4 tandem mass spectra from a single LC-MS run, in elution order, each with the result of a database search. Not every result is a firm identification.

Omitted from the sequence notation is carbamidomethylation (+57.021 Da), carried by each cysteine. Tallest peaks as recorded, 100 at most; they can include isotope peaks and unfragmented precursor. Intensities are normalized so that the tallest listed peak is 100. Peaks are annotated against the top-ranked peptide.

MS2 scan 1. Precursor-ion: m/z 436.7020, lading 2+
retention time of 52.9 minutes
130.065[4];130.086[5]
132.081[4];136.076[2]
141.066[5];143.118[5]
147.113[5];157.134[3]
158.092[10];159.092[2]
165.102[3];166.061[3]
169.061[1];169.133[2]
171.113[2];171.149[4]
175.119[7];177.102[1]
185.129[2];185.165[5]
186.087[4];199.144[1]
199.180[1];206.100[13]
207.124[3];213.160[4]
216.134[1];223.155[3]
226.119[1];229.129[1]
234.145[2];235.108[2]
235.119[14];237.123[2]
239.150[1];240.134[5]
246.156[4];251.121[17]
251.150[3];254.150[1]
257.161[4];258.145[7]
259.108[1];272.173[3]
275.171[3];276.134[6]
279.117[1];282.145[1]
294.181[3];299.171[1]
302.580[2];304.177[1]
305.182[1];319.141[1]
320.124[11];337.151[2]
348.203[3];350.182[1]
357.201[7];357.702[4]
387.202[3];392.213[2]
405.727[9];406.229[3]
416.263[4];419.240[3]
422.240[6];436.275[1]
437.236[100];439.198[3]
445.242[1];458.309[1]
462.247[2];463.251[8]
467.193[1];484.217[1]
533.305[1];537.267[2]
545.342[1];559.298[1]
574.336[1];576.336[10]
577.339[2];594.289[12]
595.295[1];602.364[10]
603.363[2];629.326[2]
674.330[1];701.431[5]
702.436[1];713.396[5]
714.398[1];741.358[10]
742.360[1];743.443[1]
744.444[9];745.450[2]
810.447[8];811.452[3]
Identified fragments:
ion	m/z
a2	251.121
y5	594.289
y2-NH3	258.145
y3	422.240
y1	147.113
y1-NH3	130.086
y2-H2O	257.161
y2	275.171
y4	537.267
y5 13C	595.295
b2	279.117
Top hit: FMGDFQK
Probability correct: 0.75

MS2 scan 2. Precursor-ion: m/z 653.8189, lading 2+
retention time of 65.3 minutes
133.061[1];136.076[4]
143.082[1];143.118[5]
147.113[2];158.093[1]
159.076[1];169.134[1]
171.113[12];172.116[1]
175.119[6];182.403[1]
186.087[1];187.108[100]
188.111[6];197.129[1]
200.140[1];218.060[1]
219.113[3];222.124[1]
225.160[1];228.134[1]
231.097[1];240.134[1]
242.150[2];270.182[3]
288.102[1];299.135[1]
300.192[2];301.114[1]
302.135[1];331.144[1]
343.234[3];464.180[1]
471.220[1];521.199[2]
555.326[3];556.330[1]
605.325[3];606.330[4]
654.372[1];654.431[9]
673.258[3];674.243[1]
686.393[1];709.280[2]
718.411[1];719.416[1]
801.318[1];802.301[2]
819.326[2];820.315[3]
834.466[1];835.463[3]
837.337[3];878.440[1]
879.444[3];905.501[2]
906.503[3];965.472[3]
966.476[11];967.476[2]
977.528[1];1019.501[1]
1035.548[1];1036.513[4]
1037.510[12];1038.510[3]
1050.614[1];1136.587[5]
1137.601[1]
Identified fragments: no assignments
Top hit: unassigned

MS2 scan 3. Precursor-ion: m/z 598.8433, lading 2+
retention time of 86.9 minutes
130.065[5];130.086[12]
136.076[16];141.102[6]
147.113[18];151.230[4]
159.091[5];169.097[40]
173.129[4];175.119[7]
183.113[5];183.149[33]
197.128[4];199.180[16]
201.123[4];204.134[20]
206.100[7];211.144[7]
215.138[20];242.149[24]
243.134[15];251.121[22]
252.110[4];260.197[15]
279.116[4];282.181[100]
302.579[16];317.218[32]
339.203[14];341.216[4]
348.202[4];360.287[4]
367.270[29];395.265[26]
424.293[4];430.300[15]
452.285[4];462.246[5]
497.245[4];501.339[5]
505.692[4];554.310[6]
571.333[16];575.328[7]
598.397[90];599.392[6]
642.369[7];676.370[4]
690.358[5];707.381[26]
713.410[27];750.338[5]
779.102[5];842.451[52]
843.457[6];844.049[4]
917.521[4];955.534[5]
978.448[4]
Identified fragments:
ion	m/z
y7	842.451
y6	713.410
b3	242.149
y4	571.333
y5	642.369
y1	175.119
y7 13C	843.457
y4-NH3	554.310
imm. W	159.091
y8	955.534
Top hit: AGLIEAAPWIR
Probability correct: 0.98
Molecular formula: C56H89N15O14
Bond coverage: 6 of 10
Protein match: Nucleobase-ascorbate transporter 6 (KK1_002507, A0A151SN55)

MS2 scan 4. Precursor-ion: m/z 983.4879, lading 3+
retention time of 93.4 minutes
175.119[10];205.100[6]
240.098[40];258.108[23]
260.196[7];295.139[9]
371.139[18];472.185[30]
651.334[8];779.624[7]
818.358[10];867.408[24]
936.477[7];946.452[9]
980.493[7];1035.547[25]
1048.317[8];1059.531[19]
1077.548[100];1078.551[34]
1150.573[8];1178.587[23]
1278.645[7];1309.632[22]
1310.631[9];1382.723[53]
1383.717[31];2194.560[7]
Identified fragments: no assignments
Top hit: unknown

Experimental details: Sampled organism(s): Cajanus cajan. Digestion of the proteins employed trypsin. The peptides were measured on Q Exactive HF.